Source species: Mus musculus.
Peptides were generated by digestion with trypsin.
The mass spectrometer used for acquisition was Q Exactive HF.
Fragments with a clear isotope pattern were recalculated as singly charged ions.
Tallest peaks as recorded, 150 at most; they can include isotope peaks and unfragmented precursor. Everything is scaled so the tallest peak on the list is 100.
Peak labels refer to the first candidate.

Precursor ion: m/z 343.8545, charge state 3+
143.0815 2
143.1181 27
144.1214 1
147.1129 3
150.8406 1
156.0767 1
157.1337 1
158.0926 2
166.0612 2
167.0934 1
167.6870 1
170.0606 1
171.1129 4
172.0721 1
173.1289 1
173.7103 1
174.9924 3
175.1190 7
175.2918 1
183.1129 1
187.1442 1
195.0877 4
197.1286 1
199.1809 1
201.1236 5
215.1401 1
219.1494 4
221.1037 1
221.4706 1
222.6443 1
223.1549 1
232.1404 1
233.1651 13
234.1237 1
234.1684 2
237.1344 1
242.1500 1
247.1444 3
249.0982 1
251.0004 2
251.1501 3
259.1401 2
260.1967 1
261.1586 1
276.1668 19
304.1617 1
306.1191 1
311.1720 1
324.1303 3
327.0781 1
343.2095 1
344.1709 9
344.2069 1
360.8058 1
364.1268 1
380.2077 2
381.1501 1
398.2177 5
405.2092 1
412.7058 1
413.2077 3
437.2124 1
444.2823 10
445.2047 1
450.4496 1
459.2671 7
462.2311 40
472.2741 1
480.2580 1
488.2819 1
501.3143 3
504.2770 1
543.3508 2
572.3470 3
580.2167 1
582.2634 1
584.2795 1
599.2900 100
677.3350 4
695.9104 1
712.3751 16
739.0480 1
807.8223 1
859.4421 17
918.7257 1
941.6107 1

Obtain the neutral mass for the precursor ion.
Take the m/z, subtract 1.00728, multiply what remains by 3, and you get 1028.542 Da.

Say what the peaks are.
mz,ion
175.12,y1
276.17,y2
405.21,y3
462.23,y4
599.29,y5
712.38,y6
859.44,y7
171.11,b2
158.09,y1-NH3
259.14,y2-NH3
445.20,y4-NH3
582.26,y5-NH3
143.12,a2
167.09,int HG-CO
195.09,int HG
219.15,int VF-CO
223.15,int LH-CO
233.17,int FL-CO
247.14,int VF
251.15,int LH
261.16,int FL
306.12,int HGE-H2O
324.13,int HGE
398.22,int FLH
437.21,int LHGE
144.12,a2 isotope
234.17,int FL-CO isotope

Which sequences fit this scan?
AVFLHGETR (99%)

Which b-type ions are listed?
b2.

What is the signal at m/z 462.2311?
For m/z 462.2311, the assignment is y4: the last 4 residues (GETR), charge 1+.

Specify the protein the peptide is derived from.
Ribonuclease P protein subunit p30 (Rpp30, O88796), residues 227 to 235.